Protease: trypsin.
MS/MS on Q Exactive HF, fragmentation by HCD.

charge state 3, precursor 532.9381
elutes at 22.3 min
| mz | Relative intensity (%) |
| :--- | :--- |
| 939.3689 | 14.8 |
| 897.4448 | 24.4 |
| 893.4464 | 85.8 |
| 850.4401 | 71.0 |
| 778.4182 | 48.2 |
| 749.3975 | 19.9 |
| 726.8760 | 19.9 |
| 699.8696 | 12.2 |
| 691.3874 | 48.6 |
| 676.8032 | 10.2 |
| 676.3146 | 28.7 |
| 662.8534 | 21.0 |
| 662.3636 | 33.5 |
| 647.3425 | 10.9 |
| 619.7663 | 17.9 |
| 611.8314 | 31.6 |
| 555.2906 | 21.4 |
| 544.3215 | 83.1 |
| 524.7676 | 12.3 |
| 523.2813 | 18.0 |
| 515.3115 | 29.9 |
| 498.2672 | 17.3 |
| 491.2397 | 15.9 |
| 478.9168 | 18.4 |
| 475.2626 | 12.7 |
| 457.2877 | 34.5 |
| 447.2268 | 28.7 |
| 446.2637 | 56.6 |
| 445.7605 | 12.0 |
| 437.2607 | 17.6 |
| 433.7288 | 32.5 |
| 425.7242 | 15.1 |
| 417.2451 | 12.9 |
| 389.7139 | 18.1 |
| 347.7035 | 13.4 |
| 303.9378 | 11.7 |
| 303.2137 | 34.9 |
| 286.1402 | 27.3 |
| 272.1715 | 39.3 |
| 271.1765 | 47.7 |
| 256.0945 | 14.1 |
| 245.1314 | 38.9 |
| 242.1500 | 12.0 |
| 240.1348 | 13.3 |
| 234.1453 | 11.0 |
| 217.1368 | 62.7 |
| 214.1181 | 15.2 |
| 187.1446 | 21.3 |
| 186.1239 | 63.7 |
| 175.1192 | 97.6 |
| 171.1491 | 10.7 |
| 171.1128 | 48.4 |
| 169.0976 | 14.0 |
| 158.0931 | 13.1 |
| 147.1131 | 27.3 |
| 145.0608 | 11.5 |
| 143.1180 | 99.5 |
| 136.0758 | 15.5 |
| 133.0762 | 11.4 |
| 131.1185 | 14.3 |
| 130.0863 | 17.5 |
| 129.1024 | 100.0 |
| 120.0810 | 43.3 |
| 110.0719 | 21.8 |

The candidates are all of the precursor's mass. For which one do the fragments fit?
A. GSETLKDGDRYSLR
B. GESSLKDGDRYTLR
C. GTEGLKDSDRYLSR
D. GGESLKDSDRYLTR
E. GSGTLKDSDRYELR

Candidate A, GSETLKDGDRYSLR.

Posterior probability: 0.99
What each peak is:
- 136.0758: Imm-Y
- 145.0608: b2
- 158.0931: y1-NH3
- 175.1192: y1
- 256.0945: b3-H2O
- 271.1765: y2-NH3
- 347.7035: y5²⁺
- 433.7288: y7²⁺
- 491.2397: y8²⁺
- 555.2906: y9²⁺
- 611.8314: y10²⁺
- 726.8760: y12²⁺